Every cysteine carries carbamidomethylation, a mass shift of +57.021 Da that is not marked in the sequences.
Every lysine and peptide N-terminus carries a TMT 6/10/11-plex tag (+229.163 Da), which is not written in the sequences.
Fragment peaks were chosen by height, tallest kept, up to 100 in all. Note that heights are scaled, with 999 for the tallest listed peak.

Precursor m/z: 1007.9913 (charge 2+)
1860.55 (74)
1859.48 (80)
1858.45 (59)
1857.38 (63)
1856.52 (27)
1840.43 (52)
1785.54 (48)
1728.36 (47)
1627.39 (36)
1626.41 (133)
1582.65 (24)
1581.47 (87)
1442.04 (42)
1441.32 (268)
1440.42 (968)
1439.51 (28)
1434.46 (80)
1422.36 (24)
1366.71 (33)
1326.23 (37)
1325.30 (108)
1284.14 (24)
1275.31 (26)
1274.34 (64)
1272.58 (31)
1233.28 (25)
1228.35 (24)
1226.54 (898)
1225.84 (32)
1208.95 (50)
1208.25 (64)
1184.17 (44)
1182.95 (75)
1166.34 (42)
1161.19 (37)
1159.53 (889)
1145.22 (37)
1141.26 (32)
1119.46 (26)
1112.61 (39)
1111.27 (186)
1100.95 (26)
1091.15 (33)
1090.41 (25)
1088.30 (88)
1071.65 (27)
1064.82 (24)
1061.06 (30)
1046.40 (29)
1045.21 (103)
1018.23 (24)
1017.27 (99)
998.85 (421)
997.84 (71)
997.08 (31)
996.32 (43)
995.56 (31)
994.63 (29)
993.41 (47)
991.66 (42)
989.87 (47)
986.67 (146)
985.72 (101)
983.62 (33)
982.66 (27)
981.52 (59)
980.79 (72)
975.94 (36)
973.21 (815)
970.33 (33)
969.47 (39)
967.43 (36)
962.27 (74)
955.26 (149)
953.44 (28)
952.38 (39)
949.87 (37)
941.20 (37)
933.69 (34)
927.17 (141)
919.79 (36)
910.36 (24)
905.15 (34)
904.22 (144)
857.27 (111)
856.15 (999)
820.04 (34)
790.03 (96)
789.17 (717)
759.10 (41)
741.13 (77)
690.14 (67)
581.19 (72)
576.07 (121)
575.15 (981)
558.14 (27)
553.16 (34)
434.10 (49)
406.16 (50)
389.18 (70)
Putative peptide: GFFCDAALDVDGETLR
How sure: near certain
Mods: only the fixed ones
Chemical formula: C85[13C]4H136N21[15N]O29S
Share of listed intensity explained: 69%
Precursor neutral mass: 2013.968 Da
Ion assignments:
  575.15 y5
  690.14 y6 +D
  789.17 y7 +V
  904.22 y8 +D
  1017.27 y9 +L
  1088.30 y10 +A
  1159.53 y11 +A
  1274.34 y12 +D
  1434.46 y13 +C
  1581.47 y14 +F
  434.10 b2 +GF
  581.19 b3 +F
  741.13 b4 +C
  856.15 b5 +D
  927.17 b6 +A
  1111.27 b8 +AL
  1226.54 b9 +D
  1325.30 b10 +V
  1440.42 b11 +D
  1626.41 b13 +GE
  558.14 y5-NH3
  1141.26 y11-H2O
  1208.25 b9-H2O
  1422.36 b11-H2O
  553.16 a3
  998.85 prec-H2O^2+
  576.07 y5 M+1
  790.03 y7 M+1
  857.27 b5 M+1
  905.15 y8 M+1
  1018.23 y9 M+1
  1275.31 y12 M+1
  1326.23 b10 M+1
  1441.32 b11 M+1
  1582.65 y14 M+1
  1627.39 b13 M+1

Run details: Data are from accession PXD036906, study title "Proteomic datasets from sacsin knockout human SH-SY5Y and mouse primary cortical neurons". Sample organism: Mus musculus. Enzyme used for proteolysis: trypsin. Precursors were fragmented using CID. Expect fragment mass errors of up to 0.5 m/z.